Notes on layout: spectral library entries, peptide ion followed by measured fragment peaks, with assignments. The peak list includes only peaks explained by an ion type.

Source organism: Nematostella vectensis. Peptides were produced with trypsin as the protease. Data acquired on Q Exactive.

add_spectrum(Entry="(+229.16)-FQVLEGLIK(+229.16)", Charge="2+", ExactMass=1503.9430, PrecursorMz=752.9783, masses=[230.17,349.24,376.27,377.24,477.30,489.36,505.29,576.37,602.44,604.36,659.46,689.45,717.45,770.50,788.50,818.49,846.49,901.59,903.51,988.60,1000.66,1016.59,1111.69,1128.71,1129.68], heights=[1.00,0.19,0.56,0.36,0.08,0.22,0.54,0.13,0.07,0.38,0.40,0.03,0.26,0.04,0.25,0.04,0.28,0.29,0.24,0.09,0.19,0.30,0.04,0.14,0.16], ion=["cleaved tag","a1","y1","b1","a2","y2","b2","a3","y3","b3","y4","a4","b4","y5-H2O","y5","a5","b5","y6","b6","a7","y7","b7","y8-NH3","y8","b8"])
P(correct): 0.99

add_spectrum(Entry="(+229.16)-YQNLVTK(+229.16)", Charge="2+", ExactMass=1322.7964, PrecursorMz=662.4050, masses=[230.17,365.24,376.27,393.23,477.32,493.30,521.29,576.39,607.34,635.33,689.47,720.42,748.42,803.51,847.48,914.55,931.57], heights=[1.00,0.13,0.45,0.23,0.29,0.04,0.15,0.19,0.04,0.19,0.10,0.09,0.22,0.23,0.21,0.05,0.12], ion=["cleaved tag","a1","y1","b1","y2","a2","b2","y3","a3","b3","y4","a4","b4","y5","b5","y6-NH3","y6"])
P(correct): 0.99